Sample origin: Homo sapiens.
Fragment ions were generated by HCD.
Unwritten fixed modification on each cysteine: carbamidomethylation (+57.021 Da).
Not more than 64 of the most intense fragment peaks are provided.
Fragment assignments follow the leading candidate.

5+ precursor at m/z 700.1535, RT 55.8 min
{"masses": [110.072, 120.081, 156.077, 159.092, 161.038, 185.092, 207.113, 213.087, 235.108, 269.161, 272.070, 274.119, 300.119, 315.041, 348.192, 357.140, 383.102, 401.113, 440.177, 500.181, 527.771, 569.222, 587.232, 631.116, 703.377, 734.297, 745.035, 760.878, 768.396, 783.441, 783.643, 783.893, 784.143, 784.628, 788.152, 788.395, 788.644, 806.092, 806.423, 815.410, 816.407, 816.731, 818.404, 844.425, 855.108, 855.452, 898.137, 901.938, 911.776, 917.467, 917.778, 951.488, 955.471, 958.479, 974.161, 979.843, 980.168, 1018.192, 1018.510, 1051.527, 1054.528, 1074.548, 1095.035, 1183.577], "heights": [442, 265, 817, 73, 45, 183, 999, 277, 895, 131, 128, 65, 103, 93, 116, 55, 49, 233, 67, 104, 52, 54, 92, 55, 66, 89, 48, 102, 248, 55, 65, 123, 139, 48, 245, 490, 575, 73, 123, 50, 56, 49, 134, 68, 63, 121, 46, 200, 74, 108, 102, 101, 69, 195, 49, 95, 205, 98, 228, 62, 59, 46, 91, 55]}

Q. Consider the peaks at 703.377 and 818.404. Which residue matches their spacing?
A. A residue mass of 115.027, that of aspartate (D), matches the observed gap of 115.027.

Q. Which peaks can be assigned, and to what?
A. [(110.072, "immonium H"), (120.081, "immonium F"), (156.077, "y1+"), (185.092, "internal-PD-CO"), (207.113, "a2+"), (213.087, "internal-PD"), (235.108, "b2+"), (269.161, "y2+"), (300.119, "internal-PDS"), (348.192, "b3+"), (357.140, "internal-PDSG"), (527.771, "y9++"), (587.232, "internal-PDSGTE"), (703.377, "y6+"), (760.878, "y13++"), (768.396, "y20+++"), (806.092, "y21+++"), (806.423, "y21+++ 13C"), (818.404, "y7+"), (855.108, "y22+++"), (898.137, "y23+++"), (917.467, "y8+"), (1054.528, "y9+"), (1183.577, "y10+")]

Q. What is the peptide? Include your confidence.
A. {"SFIPDSGTEFISLTRPLDSHLEHVDFSSLLH": "confident, 99%"}

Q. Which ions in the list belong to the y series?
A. y1, y2, y6, y7, y8, y9, y10, y13, y20, y21, y22 and y23.

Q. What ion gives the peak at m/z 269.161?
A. That's y2+ at m/z 269.161, in other words the last 2 residues (LH), charge 1+.

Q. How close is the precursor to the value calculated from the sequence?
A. The theoretical m/z is 700.1535, which gives an error of 0.0 ppm.

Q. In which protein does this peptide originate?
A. DENN domain-containing protein 2D (DENND2D, Q9H6A0), residues 207 to 237.